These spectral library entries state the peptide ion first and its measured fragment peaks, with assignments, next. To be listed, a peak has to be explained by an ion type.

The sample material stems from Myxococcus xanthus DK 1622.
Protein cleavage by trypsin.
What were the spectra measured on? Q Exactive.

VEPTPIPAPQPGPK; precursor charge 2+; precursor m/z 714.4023
[
peak 102.056 / 5 imm(E)
peak 129.103 / 10 y1-H2O
peak 147.113 / 6 y1
peak 201.123 / 16 a2
peak 229.118 / 16 b2
peak 278.150 / 10 int(PTP-H2O)
peak 296.161 / 4 int(PTP)
peak 326.171 / 3 b3
peak 396.224 / 21 y8^2+
peak 398.240 / 14 y4
peak 409.246 / 10 int(PTPI)
peak 623.352 / 17 y6
peak 791.441 / 100 y8
peak 1001.577 / 39 y10
peak 1199.678 / 8 y12
]
ID confidence: confident

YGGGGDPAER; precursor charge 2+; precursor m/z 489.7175
[
peak 70.066 / 17 imm(P)
peak 84.045 / 3 imm(E-H2O)
peak 102.055 / 1 imm(E)
peak 112.087 / 2 imm(R-NH3)
peak 115.051 / 1 int(GG)
peak 136.076 / 100 imm(Y)
peak 158.092 / 1 y1-NH3
peak 175.119 / 17 y1
peak 193.098 / 8 a2
peak 221.092 / 13 b2
peak 278.113 / 4 b3
peak 287.099 / 2 int(GGGD)
peak 304.161 / 2 y2
peak 455.226 / 2 y4-NH3
peak 472.252 / 43 y4
peak 644.303 / 1 y6
peak 701.320 / 3 y7
peak 758.338 / 11 y8
peak 815.361 / 21 y9
]
ID confidence: confident